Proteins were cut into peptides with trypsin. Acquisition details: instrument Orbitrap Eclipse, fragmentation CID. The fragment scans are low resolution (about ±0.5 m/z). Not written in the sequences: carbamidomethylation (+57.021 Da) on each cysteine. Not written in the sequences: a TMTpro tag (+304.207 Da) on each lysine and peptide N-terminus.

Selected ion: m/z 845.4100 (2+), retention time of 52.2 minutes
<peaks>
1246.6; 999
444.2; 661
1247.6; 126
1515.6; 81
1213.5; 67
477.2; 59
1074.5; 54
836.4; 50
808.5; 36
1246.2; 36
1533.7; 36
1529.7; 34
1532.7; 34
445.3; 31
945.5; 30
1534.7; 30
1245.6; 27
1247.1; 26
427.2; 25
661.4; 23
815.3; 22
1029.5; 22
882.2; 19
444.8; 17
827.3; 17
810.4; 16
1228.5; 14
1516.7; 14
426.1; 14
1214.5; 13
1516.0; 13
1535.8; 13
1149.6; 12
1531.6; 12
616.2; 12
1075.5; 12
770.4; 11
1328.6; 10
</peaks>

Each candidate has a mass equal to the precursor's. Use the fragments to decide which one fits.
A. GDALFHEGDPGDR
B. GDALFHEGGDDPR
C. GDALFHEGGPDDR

A = GDALFHEGDPGDR.

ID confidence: secure
Peak labels:
ion	m/z
b9	1246.6
y4	444.2
b12	1515.6
y11	1213.5
b2	477.2
b7	1074.5
parent-18^2	836.4
b5	808.5
b6	945.5
y4-17	427.2
b4	661.4
y9	1029.5
b9-18	1228.5
y11+i	1214.5
b7+i	1075.5